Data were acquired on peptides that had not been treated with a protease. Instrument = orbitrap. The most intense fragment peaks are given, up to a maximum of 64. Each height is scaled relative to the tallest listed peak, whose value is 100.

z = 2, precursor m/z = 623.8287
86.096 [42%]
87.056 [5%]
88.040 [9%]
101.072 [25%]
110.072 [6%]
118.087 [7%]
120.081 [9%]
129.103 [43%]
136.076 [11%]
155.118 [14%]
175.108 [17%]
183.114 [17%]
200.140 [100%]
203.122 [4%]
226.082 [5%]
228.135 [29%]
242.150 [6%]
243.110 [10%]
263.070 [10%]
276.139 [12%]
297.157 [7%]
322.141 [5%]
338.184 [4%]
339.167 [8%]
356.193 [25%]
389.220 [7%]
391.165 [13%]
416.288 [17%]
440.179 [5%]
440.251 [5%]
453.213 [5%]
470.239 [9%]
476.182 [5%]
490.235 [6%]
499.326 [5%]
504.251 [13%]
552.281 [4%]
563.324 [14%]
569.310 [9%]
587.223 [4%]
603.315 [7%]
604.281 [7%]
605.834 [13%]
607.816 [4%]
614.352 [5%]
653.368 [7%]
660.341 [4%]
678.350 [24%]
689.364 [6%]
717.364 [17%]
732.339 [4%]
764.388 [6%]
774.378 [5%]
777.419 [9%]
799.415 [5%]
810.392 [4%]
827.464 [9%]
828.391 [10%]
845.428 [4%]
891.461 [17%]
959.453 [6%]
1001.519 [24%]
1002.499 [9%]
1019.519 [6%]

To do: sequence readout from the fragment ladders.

Charge 2+ and m/z 623.8287 put the neutral mass of the precursor at 1245.643 Da.

From the C-terminus, the y series, with water plus one proton (19.018) as its origin:
y1 118.087: +99.069 = V
y2 175.108: +57.021 = G
y4 416.288: +241.180 = tentatively K + L/I, order unknown
y5 563.324: +147.036 = M(+15.99)
y6 678.350: +115.026 = D
y7 777.419: +99.069 = V
y8 891.461: +114.042 = N
y9 1019.519: +128.058 = Q
MH+ exceeds the last y ion by 227.13, corresponding to tentatively A + R, or L/I + N, or Q + V, order unknown

b series from the N-terminal end, starting value H+ (1.007):
b2 228.135: +227.128 = tentatively A + R, or L/I + N, or Q + V, order unknown
b3 356.193: +128.058 = Q
b4 470.239: +114.046 = N
b5 569.310: +99.071 = V
b ion 959.453: +390.143 = an unassigned stretch
MH+ - H2O - last b ion: 269.19 = tentatively L/I + R, order unknown

Joining the ladders at b 959.453 and y 416.288: 128.08 = K
Joining the ladders at b 959.453 and y 175.108: 113.10 = L/I

Result: [227.128]QNVDM(ox)KLGV, incomplete where a mass is shown. L is written for L/I.

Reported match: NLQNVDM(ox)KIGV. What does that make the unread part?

227.128: NL, 227.127 by calculation
Calculated mass 1245.639 Da; observed 1245.643 Da.

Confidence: confident, 99%
Marked peaks:
118.087  y1 +V
175.108  y2 +G
416.288  y4 +KI
563.324  y5 +M(ox)
678.350  y6 +D
777.419  y7 +V
389.220  y7^2
891.461  y8 +N
1019.519  y9 +Q
228.135  b2 +NL
356.193  b3 +Q
470.239  b4 +N
569.310  b5 +V
959.453  b8 +DM(ox)K
499.326  y5-CH4SO
614.352  y6-CH4SO
660.341  y6-H2O
827.464  y8-CH4SO
1001.519  y9-H2O
1002.499  y9-NH3
338.184  b3-H2O
339.167  b3-NH3
453.213  b4-NH3
552.281  b5-NH3
87.056  a1
200.140  a2
242.150  int. LQ
243.110  int. QN
263.070  int. DM(ox)
276.139  int. M(ox)K
391.165  int. DM(ox)K
476.182  int. NVDM(ox)
490.235  int. VDM(ox)K
504.251  int. DM(ox)KI
86.096  imm. L/I
88.040  imm. D
101.072  imm. Q